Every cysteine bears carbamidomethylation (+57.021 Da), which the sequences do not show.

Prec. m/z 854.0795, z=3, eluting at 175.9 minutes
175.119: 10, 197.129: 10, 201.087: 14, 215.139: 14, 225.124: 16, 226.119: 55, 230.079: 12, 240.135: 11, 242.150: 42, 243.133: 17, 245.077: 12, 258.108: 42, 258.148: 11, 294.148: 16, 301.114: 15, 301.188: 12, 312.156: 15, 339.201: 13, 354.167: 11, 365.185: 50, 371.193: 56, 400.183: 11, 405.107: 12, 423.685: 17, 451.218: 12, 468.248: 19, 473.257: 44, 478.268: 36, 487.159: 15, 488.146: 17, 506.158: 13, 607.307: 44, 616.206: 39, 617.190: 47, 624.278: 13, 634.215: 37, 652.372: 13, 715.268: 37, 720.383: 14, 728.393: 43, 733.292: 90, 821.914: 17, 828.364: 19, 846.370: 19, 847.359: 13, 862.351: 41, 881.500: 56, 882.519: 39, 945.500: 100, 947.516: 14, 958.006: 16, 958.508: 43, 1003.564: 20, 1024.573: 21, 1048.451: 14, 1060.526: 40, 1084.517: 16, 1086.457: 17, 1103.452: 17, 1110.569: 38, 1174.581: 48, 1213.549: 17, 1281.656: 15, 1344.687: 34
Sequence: QTCDEVLQELGINDPQLELAM[Oxidation]K, 99%
Mods: oxidation on M21
Chemical formula: C107H178N28O40S2
Calculated mass: 2559.2197 Da
Precursor error: -1.2 ppm
Matched intensity: 66%
Backbone bonds with an ion: 13 of 21
From protein: Citrate synthase (gltA, P14165)
Location: 321-342
Neutral mass: 2559.217 Da
Ions assigned: y8 (945.50) | b6 (733.29) | internal LQE (371.19) | internal PQ (226.12) | y3 (365.19) | y10 (1174.58) | b5-NH3 (617.19) | y8^2 (473.26) | y5 (607.31) | internal LQ (242.15) | internal QE (258.11) | y9 (1060.53) | b5-H2O (616.21) | b5 (634.22) | b6-H2O (715.27) | y4 (478.27) | y12 (1344.69) | b7-H2O (828.36) | internal PQLE (468.25) | b7 (846.37) | b9 (1103.45) | b9-NH3 (1086.46) | b4-NH3 (488.15) | internal EL (243.13) | y2 (294.15) | internal EL-H2O (225.12) | b4-H2O (487.16) | internal EL-CO (215.14) | y6 (720.38) | internal TCDE (506.16) | internal PQL (339.20) | internal ND (230.08) | internal CDE (405.11) | y3-CH4SO (301.19) | internal DE (245.08) | internal GIND (400.18)

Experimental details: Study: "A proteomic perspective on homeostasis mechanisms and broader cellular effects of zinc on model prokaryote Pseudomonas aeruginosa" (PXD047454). The sample derives from Pseudomonas aeruginosa PAO1. Proteomic study of how zinc availability affects Pseudomonas aeruginosa, comparing cultures grown in M9 minimal medium with or without 14.2 µM added Zn2+. Strain MPAO1 and a cntM knockout unable to make the zinc-complexing metabolite pseudopaline were used, with biological triplicates analysed by both DDA and DIA. The sample: material: cells; medium: M9 minimal medium; time: 16 h (mid-log phase). Digestion enzyme: trypsin. Instrument for these spectra: Q Exactive.